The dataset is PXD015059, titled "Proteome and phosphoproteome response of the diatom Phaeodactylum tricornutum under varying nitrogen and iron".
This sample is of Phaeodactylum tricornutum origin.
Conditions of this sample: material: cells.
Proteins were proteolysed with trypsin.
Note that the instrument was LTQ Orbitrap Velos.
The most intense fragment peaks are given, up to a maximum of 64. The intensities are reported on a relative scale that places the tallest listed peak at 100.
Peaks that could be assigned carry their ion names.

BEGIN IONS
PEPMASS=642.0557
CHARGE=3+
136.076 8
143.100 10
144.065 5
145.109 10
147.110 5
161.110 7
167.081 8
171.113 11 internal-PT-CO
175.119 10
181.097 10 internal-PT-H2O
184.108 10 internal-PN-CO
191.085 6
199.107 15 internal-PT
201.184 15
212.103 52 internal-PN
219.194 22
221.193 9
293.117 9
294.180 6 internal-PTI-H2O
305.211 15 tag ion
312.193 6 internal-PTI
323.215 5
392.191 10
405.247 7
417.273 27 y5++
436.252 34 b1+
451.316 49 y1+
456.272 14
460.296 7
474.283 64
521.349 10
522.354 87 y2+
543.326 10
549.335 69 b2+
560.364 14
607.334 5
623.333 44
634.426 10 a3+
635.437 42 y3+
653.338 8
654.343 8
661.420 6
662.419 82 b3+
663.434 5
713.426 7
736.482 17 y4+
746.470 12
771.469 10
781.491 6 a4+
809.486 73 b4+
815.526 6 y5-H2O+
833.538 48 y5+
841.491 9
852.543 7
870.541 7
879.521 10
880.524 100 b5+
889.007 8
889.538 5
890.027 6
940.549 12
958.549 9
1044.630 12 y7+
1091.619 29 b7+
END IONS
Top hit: (itraq8)-MIIFAPNPTIAK(itraq8)
How sure: high, 99%
Modifications: an iTRAQ 8-plex tag on the N-terminus and an iTRAQ 8-plex tag on K12 | Chemical formula: C76[13C]14H150N20[15N]2O21S | Precursor error: -1.3 ppm | Share of listed intensity explained: 65% | Backbone bonds with an ion: 10 of 11 | Species: Phaeodactylum tricornutum